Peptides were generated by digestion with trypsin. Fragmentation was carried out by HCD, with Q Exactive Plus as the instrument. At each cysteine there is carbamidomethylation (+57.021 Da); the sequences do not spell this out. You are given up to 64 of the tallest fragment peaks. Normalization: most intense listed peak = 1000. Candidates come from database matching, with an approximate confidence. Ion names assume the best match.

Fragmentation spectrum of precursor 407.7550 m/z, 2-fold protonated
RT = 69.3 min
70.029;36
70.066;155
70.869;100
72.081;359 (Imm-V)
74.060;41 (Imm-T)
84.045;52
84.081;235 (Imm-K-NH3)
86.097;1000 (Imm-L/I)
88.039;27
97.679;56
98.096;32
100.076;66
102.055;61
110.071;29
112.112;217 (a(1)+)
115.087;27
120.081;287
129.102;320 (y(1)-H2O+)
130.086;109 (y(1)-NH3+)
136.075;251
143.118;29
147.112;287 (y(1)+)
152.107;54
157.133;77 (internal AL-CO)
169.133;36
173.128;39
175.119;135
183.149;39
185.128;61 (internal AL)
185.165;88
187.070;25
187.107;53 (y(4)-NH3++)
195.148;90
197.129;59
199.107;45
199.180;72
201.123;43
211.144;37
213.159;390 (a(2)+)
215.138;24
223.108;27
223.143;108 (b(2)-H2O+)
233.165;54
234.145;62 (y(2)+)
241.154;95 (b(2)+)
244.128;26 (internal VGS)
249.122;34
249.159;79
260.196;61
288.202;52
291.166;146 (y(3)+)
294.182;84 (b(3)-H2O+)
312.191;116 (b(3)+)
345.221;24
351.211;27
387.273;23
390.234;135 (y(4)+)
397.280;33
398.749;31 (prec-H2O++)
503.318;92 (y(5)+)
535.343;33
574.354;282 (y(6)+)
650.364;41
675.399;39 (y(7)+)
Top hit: [Delta:H(2)C(2)]-LTALVGSK
Reliability: probable
Next best: n/a
Modified residues: an acetaldehyde adduct on the N-terminus
Calculated mass: 813.4960 Da
Precursor error: -0.7 ppm
Intensity explained: 64%
Cleavages seen: 7 of 7
Observed mass: 813.495 Da
Residues the ladder does not order: none